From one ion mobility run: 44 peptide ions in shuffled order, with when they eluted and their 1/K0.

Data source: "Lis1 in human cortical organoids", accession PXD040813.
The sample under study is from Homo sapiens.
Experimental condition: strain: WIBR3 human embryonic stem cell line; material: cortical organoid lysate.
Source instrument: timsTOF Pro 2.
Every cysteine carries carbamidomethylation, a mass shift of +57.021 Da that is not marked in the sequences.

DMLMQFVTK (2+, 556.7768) RT 60.1 min; 1/K0 = 0.836
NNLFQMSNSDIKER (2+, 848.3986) RT 36.7 min; 1/K0 = 1.047
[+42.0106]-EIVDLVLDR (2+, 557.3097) RT 93.0 min; 1/K0 = 0.863
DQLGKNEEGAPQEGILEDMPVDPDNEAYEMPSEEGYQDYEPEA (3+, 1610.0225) RT 79.2 min; 1/K0 = 1.218
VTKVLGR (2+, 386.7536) RT 5.0 min; 1/K0 = 0.723
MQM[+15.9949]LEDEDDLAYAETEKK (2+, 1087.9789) RT 39.6 min; 1/K0 = 1.173
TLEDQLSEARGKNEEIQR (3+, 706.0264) RT 29.9 min; 1/K0 = 0.905
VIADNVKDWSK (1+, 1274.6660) RT 27.0 min; 1/K0 = 1.531
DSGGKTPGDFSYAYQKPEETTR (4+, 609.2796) RT 31.2 min; 1/K0 = 0.815
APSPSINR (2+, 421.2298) RT 9.5 min; 1/K0 = 0.746
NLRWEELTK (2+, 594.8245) RT 34.6 min; 1/K0 = 0.898
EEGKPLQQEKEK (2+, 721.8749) RT 2.9 min; 1/K0 = 0.946
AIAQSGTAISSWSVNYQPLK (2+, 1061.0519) RT 60.0 min; 1/K0 = 1.145
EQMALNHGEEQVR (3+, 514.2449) RT 16.1 min; 1/K0 = 0.794
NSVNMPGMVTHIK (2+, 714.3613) RT 35.5 min; 1/K0 = 0.980
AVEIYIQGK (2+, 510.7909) RT 31.5 min; 1/K0 = 0.806
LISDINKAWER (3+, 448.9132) RT 39.6 min; 1/K0 = 0.756
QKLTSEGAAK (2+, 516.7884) RT 3.5 min; 1/K0 = 0.824
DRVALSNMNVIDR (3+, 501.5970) RT 41.3 min; 1/K0 = 0.777
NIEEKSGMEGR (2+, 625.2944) RT 7.5 min; 1/K0 = 0.882
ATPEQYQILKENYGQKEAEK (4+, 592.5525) RT 30.9 min; 1/K0 = 0.821
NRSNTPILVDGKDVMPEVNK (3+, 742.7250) RT 42.8 min; 1/K0 = 0.974
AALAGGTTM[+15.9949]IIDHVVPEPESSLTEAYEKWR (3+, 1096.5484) RT 71.1 min; 1/K0 = 1.118
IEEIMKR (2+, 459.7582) RT 12.3 min; 1/K0 = 0.786
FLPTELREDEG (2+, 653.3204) RT 42.5 min; 1/K0 = 0.915
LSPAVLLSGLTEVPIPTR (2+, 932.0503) RT 91.2 min; 1/K0 = 1.104
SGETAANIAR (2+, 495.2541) RT 9.5 min; 1/K0 = 0.805
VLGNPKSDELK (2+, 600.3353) RT 13.8 min; 1/K0 = 0.891
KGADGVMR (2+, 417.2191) RT 2.8 min; 1/K0 = 0.748
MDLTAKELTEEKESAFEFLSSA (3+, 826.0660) RT 76.9 min; 1/K0 = 0.926
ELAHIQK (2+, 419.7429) RT 6.5 min; 1/K0 = 0.759
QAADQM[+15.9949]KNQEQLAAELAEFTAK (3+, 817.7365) RT 58.2 min; 1/K0 = 1.002
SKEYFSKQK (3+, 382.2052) RT 3.3 min; 1/K0 = 0.680
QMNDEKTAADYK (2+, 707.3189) RT 8.3 min; 1/K0 = 0.930
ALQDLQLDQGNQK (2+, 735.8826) RT 34.1 min; 1/K0 = 1.011
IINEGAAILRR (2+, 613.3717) RT 30.5 min; 1/K0 = 0.941
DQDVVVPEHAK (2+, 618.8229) RT 15.0 min; 1/K0 = 0.918
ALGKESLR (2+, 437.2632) RT 7.6 min; 1/K0 = 0.800
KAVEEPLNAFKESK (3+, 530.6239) RT 24.3 min; 1/K0 = 0.806
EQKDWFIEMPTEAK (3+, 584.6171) RT 54.9 min; 1/K0 = 0.871
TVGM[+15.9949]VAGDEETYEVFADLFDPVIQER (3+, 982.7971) RT 102.2 min; 1/K0 = 1.090
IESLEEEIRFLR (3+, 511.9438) RT 60.3 min; 1/K0 = 0.798
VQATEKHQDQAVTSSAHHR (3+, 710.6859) RT 3.9 min; 1/K0 = 0.924
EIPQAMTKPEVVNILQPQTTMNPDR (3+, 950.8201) RT 62.0 min; 1/K0 = 1.069